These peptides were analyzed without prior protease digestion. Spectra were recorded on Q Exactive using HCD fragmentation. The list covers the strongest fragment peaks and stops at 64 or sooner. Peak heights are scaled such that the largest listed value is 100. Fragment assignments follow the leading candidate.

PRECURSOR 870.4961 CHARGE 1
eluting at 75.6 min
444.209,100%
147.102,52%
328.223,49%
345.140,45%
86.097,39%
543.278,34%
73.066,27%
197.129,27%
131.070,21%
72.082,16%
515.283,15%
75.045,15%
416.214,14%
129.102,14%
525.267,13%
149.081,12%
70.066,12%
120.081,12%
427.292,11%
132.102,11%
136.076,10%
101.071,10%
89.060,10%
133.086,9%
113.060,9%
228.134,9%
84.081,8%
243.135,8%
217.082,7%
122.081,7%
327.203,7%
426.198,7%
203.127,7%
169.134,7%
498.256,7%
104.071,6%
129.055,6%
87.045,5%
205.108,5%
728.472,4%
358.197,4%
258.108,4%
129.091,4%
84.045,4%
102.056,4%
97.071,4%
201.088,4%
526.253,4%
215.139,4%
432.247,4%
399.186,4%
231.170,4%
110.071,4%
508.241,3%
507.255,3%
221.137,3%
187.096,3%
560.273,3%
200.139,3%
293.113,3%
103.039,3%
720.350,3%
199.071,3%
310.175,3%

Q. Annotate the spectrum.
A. 70.066 [imm P]; 72.082 [imm V]; 84.045 [imm E-H2O]; 86.097 [imm L/I]; 101.071 [imm Q]; 102.056 [imm E]; 132.102 [y1+]; 169.134 [int. VP-CO]; 197.129 [int. VP]; 200.139 [int. QV-CO]; 217.082 [b2+]; 228.134 [int. QV]; 231.170 [y2+]; 258.108 [int. EQ]; 327.203 [int. QVV]; 328.223 [y3+]; 345.140 [b3+]; 416.214 [a4+]; 426.198 [b4-H2O+]; 427.292 [y4+]; 444.209 [b4+]; 515.283 [a5+]; 525.267 [b5-H2O+]; 526.253 [b5-NH3+]; 543.278 [b5+]

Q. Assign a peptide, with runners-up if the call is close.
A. SEQVVPVL
Probability: 99%
Other possibilities: none in contention

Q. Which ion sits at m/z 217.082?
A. The signal at m/z 217.082 corresponds to b2+, namely the first 2 residues (SE), charge 1+.

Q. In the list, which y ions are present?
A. y1, y2, y3 and y4.